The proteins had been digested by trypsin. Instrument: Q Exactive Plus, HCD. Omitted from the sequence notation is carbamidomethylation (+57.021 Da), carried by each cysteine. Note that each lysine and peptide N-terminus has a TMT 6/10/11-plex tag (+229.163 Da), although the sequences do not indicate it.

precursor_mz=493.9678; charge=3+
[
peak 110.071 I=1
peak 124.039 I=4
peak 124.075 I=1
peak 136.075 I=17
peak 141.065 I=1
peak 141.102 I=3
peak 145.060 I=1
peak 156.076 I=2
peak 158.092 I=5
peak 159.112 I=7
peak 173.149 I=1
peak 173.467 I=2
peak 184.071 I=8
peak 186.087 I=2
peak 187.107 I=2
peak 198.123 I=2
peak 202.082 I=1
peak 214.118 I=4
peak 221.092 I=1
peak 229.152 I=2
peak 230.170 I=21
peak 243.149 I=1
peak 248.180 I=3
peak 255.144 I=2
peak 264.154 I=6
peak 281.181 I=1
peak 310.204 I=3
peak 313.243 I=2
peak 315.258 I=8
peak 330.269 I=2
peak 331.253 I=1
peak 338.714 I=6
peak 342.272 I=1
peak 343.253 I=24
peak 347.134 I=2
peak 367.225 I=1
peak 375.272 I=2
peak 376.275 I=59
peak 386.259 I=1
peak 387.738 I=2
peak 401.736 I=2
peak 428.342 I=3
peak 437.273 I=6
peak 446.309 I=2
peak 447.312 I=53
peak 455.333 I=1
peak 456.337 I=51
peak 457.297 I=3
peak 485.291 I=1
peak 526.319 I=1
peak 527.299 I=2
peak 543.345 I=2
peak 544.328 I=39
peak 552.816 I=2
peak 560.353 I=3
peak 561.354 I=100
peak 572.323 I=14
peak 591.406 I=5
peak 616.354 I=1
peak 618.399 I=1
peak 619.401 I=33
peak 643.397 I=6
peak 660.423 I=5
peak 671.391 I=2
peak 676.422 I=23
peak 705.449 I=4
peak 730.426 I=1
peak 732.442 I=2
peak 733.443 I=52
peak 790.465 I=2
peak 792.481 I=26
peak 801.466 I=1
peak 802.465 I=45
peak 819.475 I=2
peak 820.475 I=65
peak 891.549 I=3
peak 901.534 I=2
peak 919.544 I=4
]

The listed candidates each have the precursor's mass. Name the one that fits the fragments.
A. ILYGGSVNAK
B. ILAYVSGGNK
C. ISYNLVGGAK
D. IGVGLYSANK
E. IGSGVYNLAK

Choice A, ILYGGSVNAK. Looking at matched b and y ions, we get 12 for A, 4 for B, 8 for C, 5 for D and 5 for E.

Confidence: very high, 99%
Peak annotations: 136.075 (imm. Y) | 145.060 (internal-GS) | 158.092 (internal-NA-CO) | 159.112 (internal-SV-CO) | 184.071 (internal-GGS-H2O) | 186.087 (internal-NA) | 187.107 (internal-SV) | 202.082 (internal-GGS) | 214.118 (internal-VN) | 221.092 (internal-YG) | 230.170 (tag ion) | 281.181 (y3(2+)) | 315.258 (a1) | 343.253 (b1) | 376.275 (y1) | 428.342 (a2) | 447.312 (y2) | 456.337 (b2) | 543.345 (y3-H2O) | 544.328 (y3-NH3) | 561.354 (y3) | 591.406 (a3) | 619.401 (b3) | 643.397 (y4-NH3) | 660.423 (y4) | 676.422 (b4) | 705.449 (a5) | 730.426 (y5-NH3) | 733.443 (b5) | 792.481 (a6) | 802.465 (b6-H2O) | 820.475 (b6) | 891.549 (a7) | 901.534 (b7-H2O) | 919.544 (b7)